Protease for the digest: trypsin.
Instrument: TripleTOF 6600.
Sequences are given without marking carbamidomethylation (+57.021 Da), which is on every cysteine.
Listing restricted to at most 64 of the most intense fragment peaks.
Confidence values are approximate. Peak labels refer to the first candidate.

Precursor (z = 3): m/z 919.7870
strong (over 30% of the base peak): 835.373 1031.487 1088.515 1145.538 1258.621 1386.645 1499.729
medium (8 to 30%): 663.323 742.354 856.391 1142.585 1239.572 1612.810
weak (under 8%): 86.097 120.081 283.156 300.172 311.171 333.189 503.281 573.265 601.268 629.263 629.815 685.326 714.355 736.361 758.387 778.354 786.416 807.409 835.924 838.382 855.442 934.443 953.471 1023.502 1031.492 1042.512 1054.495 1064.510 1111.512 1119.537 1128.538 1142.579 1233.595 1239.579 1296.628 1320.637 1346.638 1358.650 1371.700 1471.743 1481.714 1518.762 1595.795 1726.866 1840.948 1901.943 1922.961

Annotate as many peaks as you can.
{"333.19": "y3", "663.32": "y6", "778.35": "y7", "835.37": "y8", "934.44": "y9", "1031.49": "y10", "1088.52": "y11", "1145.54": "y12", "573.27": "y12++", "1258.62": "y13", "629.82": "y13++", "1371.70": "y14", "1518.76": "y15", "1901.94": "y19", "629.26": "b5", "742.35": "b6", "856.39": "b7", "1054.50": "b9", "1111.51": "b10", "1239.57": "b11", "1386.65": "b12", "1499.73": "b13", "1612.81": "b14", "1726.87": "b16", "1922.96": "b18", "838.38": "b7-H2O", "1481.71": "b13-H2O", "1595.80": "b14-NH3", "953.47": "b18-NH3++", "1119.54": "b21-NH3++", "601.27": "a5", "714.36": "a6", "1358.65": "a12", "311.17": "int GGPV", "86.10": "imm L/I", "120.08": "imm F"}

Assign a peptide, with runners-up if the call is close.
DTQFHINPTGQFIIGGPVGDCGLTGR
Match probability: 99%